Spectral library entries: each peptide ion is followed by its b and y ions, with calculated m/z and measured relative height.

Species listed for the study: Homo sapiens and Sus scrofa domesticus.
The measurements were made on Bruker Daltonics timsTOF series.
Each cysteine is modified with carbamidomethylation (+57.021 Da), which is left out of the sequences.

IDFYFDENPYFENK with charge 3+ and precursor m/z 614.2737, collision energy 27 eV
376.187/51 = b3, 520.738/39 = y8²⁺, 537.267/37 = y4, 539.250/21 = b4, 700.330/47 = y5,
797.383/100 = y6, 801.345/13 = b6, 911.426/21 = y7, 1044.431/23 = b8

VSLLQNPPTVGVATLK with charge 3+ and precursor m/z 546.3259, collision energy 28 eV
300.192/90 = b3, 361.245/34 = y3, 413.276/37 = b4, 432.282/48 = y4, 443.274/21 = y9²⁺,
491.800/100 = y10²⁺, 531.350/36 = y5, 541.334/31 = b5, 588.372/73 = y6, 655.377/52 = b6,
687.440/48 = y7, 769.451/6 = y15²⁺, 788.488/48 = y8, 885.540/41 = y9, 982.593/44 = y10

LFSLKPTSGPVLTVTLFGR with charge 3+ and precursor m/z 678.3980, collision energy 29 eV
379.209/55 = y3, 492.293/65 = y4, 514.792/58 = b10²⁺, 564.327/48 = b11²⁺, 589.371/56 = b5,
593.341/65 = y5, 620.869/44 = b12²⁺, 671.392/75 = b13²⁺, 692.409/36 = y6, 720.927/87 = b14²⁺,
786.959/100 = y15²⁺, 787.471/36 = b7, 793.457/34 = y7, 887.017/24 = y17²⁺, 906.541/56 = y8,
931.525/44 = b9, 960.551/63 = y18²⁺, 1005.609/23 = y9, 1127.646/44 = b11, 1240.730/23 = b12,
1246.715/8 = y12

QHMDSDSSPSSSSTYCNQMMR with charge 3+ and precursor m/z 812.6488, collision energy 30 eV
306.159/41 = y2, 397.165/52 = b3, 420.170/100 = y6²⁺, 437.200/53 = y3, 493.188/7 = b9²⁺,
501.701/75 = y7²⁺, 512.192/51 = b4, 536.704/53 = b10²⁺, 565.258/48 = y4, 580.220/50 = b11²⁺,
595.741/85 = y9²⁺, 667.252/80 = b13²⁺, 679.301/72 = y5, 714.251/27 = b6, 717.776/57 = b14²⁺,
774.816/63 = y13²⁺, 801.283/47 = b7, 818.332/65 = y14²⁺, 839.332/55 = y6, 879.323/50 = b16²⁺,
888.315/60 = b8, 936.344/46 = b17²⁺, 985.368/44 = b9, 1000.373/20 = b18²⁺, 1002.395/45 = y7,
1072.400/48 = b10, 1085.911/53 = y19²⁺, 1103.443/8 = y8, 1154.440/8 = y20²⁺, 1159.432/44 = b11,
1190.475/38 = y9, 1277.507/18 = y10, 1364.539/43 = y11